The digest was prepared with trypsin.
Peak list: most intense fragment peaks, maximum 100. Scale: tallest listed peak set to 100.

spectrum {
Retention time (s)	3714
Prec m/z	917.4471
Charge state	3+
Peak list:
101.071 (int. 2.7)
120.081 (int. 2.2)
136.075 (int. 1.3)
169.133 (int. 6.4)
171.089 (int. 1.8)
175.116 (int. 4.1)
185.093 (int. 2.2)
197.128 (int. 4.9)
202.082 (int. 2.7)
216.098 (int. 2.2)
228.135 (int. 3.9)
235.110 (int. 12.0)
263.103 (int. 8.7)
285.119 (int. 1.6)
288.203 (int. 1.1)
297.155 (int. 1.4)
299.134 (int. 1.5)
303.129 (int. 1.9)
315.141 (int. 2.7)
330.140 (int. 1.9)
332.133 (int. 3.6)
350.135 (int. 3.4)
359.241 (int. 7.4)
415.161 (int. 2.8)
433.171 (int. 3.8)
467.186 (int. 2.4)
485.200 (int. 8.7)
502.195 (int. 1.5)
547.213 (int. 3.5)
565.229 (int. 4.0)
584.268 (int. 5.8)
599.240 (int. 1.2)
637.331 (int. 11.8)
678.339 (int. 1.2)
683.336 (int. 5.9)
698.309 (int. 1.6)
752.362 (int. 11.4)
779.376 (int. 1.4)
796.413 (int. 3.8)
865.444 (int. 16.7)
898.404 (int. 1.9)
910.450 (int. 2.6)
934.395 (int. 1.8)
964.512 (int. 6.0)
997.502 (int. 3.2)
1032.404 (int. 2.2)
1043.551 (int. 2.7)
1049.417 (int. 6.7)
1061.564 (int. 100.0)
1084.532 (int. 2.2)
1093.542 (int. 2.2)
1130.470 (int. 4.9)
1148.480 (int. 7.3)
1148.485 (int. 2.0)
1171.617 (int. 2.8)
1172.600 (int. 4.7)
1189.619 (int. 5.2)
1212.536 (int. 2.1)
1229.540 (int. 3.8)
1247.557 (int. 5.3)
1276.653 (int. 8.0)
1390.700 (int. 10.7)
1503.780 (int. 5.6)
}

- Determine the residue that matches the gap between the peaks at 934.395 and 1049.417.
  Spacing 115.022 -> aspartate (D), residue mass 115.027.

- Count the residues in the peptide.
  25 residues long.

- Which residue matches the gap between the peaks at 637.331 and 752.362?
  They sit 115.031 apart, and that matches asparagine (N) with deamidation (residue mass 115.027).

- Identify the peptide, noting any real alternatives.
  1. DFSTNPNSADVVLNSQPVLN(deam)YDALR - 99%

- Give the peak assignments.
  imm(Q) 101.071; imm(F) 120.081; imm(Y) 136.075; int. PV-CO 169.133; int. PV 197.128; int. NS 202.082; int. TN 216.098; int. LN 228.135; a2+ 235.110; b2+ 263.103; int. STN-H2O 285.119; y2+ 288.203; int. PNS 299.134; int. STN 303.129; int. NSQ 330.140; b3+ 350.135; y3+ 359.241; b4-H2O+ 433.171; int. PNSAD 485.200; b5-H2O+ 547.213; b5+ 565.229; int. PNSADV 584.268; y5+ 637.331; y6+ 752.362; y7+ 865.444; b9+ 934.395; y8+ 964.512; y9-H2O+ 1043.551; b10+ 1049.417; y9+ 1061.564; b11-H2O+ 1130.470; b11+ 1148.485; y10-H2O+ 1171.617; y10-NH3+ 1172.600; y10+ 1189.619; b12-H2O+ 1229.540; b12+ 1247.557; y11+ 1276.653; y12+ 1390.700; y13+ 1503.780